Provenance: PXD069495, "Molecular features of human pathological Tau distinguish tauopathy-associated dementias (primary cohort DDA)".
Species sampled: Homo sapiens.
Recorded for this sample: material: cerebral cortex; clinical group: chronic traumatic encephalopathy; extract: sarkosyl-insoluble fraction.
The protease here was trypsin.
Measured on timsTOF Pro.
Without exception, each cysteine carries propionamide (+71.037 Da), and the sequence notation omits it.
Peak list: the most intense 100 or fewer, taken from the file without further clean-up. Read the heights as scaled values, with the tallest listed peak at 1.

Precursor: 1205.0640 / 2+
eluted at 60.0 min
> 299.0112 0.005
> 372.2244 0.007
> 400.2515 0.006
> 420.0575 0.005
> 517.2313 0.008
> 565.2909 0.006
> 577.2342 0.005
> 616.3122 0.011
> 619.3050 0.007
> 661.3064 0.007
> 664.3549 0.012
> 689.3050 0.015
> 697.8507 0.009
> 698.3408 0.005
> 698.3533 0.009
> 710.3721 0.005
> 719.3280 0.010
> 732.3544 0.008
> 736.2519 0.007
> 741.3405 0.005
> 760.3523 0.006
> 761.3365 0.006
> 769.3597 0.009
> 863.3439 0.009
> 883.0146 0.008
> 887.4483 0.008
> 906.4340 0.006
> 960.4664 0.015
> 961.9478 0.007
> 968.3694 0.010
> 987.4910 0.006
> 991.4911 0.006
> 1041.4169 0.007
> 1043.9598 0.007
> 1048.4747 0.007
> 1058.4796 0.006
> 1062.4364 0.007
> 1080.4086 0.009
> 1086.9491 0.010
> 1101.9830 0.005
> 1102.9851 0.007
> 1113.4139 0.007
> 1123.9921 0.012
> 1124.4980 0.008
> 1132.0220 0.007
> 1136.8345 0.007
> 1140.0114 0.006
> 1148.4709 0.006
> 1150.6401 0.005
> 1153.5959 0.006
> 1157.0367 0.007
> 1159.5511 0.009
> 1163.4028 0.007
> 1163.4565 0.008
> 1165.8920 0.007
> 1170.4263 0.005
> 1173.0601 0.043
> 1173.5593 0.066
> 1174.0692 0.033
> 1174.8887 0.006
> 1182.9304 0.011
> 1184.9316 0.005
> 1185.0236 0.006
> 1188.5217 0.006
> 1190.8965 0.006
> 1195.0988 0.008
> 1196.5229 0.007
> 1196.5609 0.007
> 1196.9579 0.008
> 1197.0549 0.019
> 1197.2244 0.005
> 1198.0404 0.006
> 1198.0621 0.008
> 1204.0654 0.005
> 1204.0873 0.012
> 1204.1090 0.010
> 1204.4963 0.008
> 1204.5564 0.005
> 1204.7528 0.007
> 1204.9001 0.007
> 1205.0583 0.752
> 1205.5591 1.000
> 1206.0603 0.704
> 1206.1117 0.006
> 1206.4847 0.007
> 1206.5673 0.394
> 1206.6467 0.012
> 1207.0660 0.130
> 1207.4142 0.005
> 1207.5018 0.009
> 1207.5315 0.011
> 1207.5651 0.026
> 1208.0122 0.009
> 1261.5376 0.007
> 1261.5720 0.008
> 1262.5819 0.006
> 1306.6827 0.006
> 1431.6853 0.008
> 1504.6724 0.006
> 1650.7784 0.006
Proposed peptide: M[Oxidation]YGAHLASISTPEEQDFINNR
Posterior probability: 90%
Precursor mass error: +2.8 ppm | Explained intensity: 80% | Bond coverage: 5 of 20 | Organism: Homo sapiens | Order not fixed by the main ion series: M1-L6, S8-I9, S10-T11, P12-E14, Q15-R21
Peak annotations:
906.43 → y7
1261.57 → y10
689.31 → b6
760.35 → b7
960.47 → b9
661.31 → a6
1173.06 → precursor-CH4SO 2+
1196.56 → precursor-NH3 2+
1205.06 → precursor 2+
1173.56 → precursor-CH4SO 2+ iso1
1174.07 → precursor-CH4SO 2+ iso2
1205.56 → precursor 2+ iso1
1206.06 → precursor 2+ iso2
1206.57 → precursor 2+ iso3
1262.58 → y10 iso1